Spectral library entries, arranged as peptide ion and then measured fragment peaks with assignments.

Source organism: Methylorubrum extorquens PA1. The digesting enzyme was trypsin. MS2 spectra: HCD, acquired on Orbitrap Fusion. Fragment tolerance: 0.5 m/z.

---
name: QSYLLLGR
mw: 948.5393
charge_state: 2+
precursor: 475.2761
mz_values: [120.24, 127.04, 129.51, 136.14, 143.06, 157.12, 170.10, 175.24, 188.09, 198.09, 199.15, 200.35, 215.13, 216.15, 232.21, 251.15, 270.10, 277.10, 316.20, 318.60, 341.28, 342.97, 345.23, 362.33, 430.36, 434.96, 445.42, 447.17, 457.58, 458.36, 459.15, 466.38, 483.54, 554.71, 571.45, 587.24, 676.53, 734.57, 735.69, 821.49]
intensity_values: [120, 84, 80, 340, 92, 84, 251, 160, 116, 258, 146, 93, 258, 125, 196, 82, 70, 71, 92, 80, 86, 87, 752, 69, 84, 94, 98, 123, 137, 851, 72, 999, 74, 81, 497, 95, 67, 437, 111, 102]
annotation: [null, null, null, "Y immonium", null, "y1-H2O+", null, "y1+", "a2+", "b2-H2O+", null, null, "y2-NH3+", "b2+", "y2+", null, null, null, null, null, null, null, "y3+", "b3-NH3+", null, null, null, null, null, "y4+", null, "p-H2O++", null, null, "y5+", null, null, "y6+", "y6+ iso1", "y7+"]
Match probability: 0.99

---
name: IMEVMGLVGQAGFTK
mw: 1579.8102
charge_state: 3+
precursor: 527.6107
mz_values: [120.11, 169.12, 171.08, 186.14, 217.12, 229.09, 235.23, 248.16, 261.12, 262.08, 282.09, 300.16, 302.22, 314.28, 317.24, 353.15, 360.18, 375.25, 381.20, 439.37, 452.22, 473.44, 474.29, 510.15, 523.31, 530.28, 545.46, 581.32, 634.28, 643.41, 661.29, 662.55, 674.53, 675.54, 691.47, 708.49, 709.48, 773.55, 774.53, 807.43]
intensity_values: [79, 109, 119, 89, 135, 105, 80, 81, 209, 201, 122, 97, 120, 84, 103, 141, 99, 297, 271, 82, 163, 79, 208, 191, 250, 93, 670, 95, 134, 131, 251, 105, 600, 277, 118, 999, 271, 144, 130, 286]
annotation: ["F immonium", null, null, null, "a2+", null, null, "y2+", null, null, null, null, null, null, null, null, null, null, null, null, "y4+", "b4+", null, null, "y5+", null, null, null, "y6-NH3+", null, "b6+", null, null, null, null, "y7+", "y7+ iso1", null, null, "y8+"]
Match probability: 0.99

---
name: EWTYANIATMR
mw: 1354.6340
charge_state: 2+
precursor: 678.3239
mz_values: [129.10, 130.10, 157.04, 175.13, 237.12, 265.02, 270.01, 280.13, 288.20, 298.24, 300.03, 306.10, 353.42, 396.10, 398.94, 407.19, 417.39, 478.30, 511.76, 516.11, 562.25, 563.20, 591.40, 605.09, 657.43, 669.37, 705.39, 709.64, 710.74, 721.82, 776.57, 777.62, 798.82, 822.84, 847.47, 870.52, 939.59, 1022.54, 1040.57, 1041.54]
intensity_values: [292, 859, 449, 381, 221, 194, 330, 254, 408, 337, 276, 282, 326, 189, 496, 396, 239, 982, 312, 197, 375, 201, 212, 271, 219, 334, 688, 238, 240, 211, 999, 332, 237, 184, 279, 491, 782, 226, 468, 435]
annotation: [null, null, null, "y1+", null, null, null, null, "a2+", "b2-H2O+", null, "y2+", "y6++", null, null, "y3+", "b3+", "y4+", null, null, "b4-H2O+", null, "y5+", null, null, "p-H2O++", "y6+", null, null, null, "y7+", "y7+ iso1", null, null, null, null, "y8+", "y9-H2O+ or a9+", "y9+", null]
Match probability: 0.99

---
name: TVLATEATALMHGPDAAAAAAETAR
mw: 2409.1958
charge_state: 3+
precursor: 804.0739
mz_values: [173.07, 201.04, 314.07, 315.19, 347.17, 385.14, 547.28, 587.09, 618.44, 655.13, 655.91, 689.45, 720.21, 760.53, 777.10, 812.31, 832.82, 863.16, 864.01, 898.81, 899.93, 902.55, 914.24, 963.69, 991.89, 1004.66, 1013.36, 1014.22, 1039.84, 1040.69, 1049.27, 1050.10, 1097.18, 1105.92, 1106.58, 1115.57, 1171.69, 1172.63, 1308.75, 1309.63]
intensity_values: [999, 805, 303, 141, 121, 101, 124, 117, 174, 347, 132, 200, 144, 200, 167, 115, 105, 474, 159, 551, 119, 152, 277, 318, 120, 173, 153, 449, 108, 224, 482, 241, 224, 586, 293, 108, 226, 151, 194, 152]
annotation: [null, null, null, null, "y3+", null, "y5+", null, "y6+", "y14++", null, "y7+", null, "y8+", "y16++", "y17++", null, "y18++", null, "y19++", null, "y10+", null, null, null, "y21-H2O++", null, null, null, null, "y22++", null, null, "y23++", null, null, "y13+", "y13+ iso1", "y14+", "y14+ iso1"]
Match probability: 0.99